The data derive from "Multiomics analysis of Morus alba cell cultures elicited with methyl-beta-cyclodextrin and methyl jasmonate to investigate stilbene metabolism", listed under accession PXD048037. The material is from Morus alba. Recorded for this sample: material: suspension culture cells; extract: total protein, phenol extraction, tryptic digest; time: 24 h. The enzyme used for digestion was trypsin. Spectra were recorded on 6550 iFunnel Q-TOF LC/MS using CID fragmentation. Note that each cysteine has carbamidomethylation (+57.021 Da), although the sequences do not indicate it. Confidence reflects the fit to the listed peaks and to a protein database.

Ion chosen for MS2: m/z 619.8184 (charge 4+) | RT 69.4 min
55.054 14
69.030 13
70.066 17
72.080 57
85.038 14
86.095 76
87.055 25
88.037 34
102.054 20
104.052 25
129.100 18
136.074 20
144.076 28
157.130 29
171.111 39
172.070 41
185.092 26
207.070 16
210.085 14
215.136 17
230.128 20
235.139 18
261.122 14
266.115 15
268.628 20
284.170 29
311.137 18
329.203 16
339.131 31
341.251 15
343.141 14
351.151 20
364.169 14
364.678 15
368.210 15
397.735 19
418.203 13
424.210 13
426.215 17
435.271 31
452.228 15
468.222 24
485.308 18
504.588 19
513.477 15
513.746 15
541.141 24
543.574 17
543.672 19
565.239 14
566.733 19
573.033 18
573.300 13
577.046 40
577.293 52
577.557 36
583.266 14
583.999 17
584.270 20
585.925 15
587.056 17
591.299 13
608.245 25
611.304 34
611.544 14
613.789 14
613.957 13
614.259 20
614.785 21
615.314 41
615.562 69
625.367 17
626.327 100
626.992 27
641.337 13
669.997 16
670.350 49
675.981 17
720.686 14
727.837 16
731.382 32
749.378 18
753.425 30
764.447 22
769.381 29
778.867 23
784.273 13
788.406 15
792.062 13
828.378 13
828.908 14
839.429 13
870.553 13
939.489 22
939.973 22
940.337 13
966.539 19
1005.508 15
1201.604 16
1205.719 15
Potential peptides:
- NGPSLMPGGSHQAYLNVQDILHK: 0.90
Mods: none
Monoisotopic mass: 2475.2329 Da
Precursor error: +4.7 ppm
Intensity explained: 34%
Measured neutral mass: 2475.244 Da
Order not fixed by the main ion series: N1-G2, P3-L5, P7-L15, N16-V17, D19-L21, H22-K23
Annotation:
* 284.170 = y2
* 625.367 = y5
* 753.425 = y6
* 966.539 = y8
* 626.327 = y17^3+
* 669.997 = y18^3+
* 577.046 = y21^4+
* 172.070 = b2
* 368.210 = y6-H2O^2+
* 339.131 = b4-NH3
* 87.055 = a1
* 144.076 = a2
* 615.314 = prec-H2O^4+
* 615.562 = prec-NH3^4+
* 343.141 = MPGG internal
* 70.066 = immonium P
* 72.080 = immonium V
* 86.095 = immonium L/I
* 104.052 = immonium M
* 136.074 = immonium Y
* 577.293 = y21^4+ iso1